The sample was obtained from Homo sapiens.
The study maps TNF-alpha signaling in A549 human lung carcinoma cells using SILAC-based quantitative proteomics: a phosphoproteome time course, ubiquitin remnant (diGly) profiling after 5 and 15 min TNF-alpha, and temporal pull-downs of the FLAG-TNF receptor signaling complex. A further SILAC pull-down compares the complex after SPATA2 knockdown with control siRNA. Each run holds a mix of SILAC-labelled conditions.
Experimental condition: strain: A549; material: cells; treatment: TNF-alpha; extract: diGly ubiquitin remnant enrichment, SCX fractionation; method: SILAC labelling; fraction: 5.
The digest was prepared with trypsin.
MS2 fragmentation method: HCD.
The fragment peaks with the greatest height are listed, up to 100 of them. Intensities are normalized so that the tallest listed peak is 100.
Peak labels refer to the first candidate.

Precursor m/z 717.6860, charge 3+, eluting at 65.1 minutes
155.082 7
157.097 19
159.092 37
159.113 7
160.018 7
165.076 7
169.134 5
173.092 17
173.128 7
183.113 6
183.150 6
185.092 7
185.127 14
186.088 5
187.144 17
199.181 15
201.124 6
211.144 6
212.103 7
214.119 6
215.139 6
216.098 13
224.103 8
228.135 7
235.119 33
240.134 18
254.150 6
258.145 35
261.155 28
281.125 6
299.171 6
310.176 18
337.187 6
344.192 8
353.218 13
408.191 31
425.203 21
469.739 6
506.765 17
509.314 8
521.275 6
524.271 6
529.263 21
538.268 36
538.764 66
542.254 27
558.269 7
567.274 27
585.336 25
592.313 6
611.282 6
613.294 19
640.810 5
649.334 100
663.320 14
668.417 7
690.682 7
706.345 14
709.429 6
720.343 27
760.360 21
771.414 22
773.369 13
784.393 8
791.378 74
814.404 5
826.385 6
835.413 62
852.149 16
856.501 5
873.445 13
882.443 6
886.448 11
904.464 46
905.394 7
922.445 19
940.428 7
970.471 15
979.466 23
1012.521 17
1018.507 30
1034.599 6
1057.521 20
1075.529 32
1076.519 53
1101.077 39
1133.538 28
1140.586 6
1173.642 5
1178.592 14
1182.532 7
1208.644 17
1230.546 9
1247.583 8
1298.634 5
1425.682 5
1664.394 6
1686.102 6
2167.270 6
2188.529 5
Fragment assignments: 649.334: y7+; 791.378: b9+; 538.764: y11++; 835.413: y8+; 1076.519: y11+; 904.464: b10+; 159.092: immonium W; 538.268: b12++; 235.119: b2+; 1075.529: b12+; 408.191: y4+; 1018.507: b11+; 261.155: y3+; 1133.538: y12+; 720.343: b8+; 567.274: y12++; 585.336: y7-CH4SO+; 979.466: y10+; 771.414: y8-CH4SO+; 529.263: b12-H2O++; 1057.521: b12-H2O+; 157.097: int PS-CO; 922.445: y9+; 1012.521: y11-CH4SO+; 506.765: y11-CH4SO++; 185.127: int AL; 663.320: b7+; 886.448: b10-H2O+; 1230.546: y13-NH3+; 1247.583: y13+; 344.192: y4-CH4SO+; 212.103: int GPG; 228.135: int LN; 173.128: int SL-CO; 558.269: y12-H2O++; 155.082: int GP; 185.092: int PS; 592.313: y6+; 299.171: int ALN; 521.275: y5+; 201.124: int SL; 183.113: int SL-H2O; 1298.634: b15-H2O+; 186.088: int GGA
Suggested sequence: HPSLNGGGALNGPGSWGALM[+15.9949]GGK - confident
Modified residues: oxidation on M20 | Molecular formula: C92H143N29O29S | Monoisotopic mass: 2150.0327 Da | Backbone bonds with an ion: 15 of 22 | From protein: Podocalyxin-like protein 2 (PODXL2, Q9NZ53) | Position in protein: 568-590 | Organism: Homo sapiens | Observed mass: 2150.036 Da | Residues the ladder does not order: H1-P2, S3-G7, G21-K23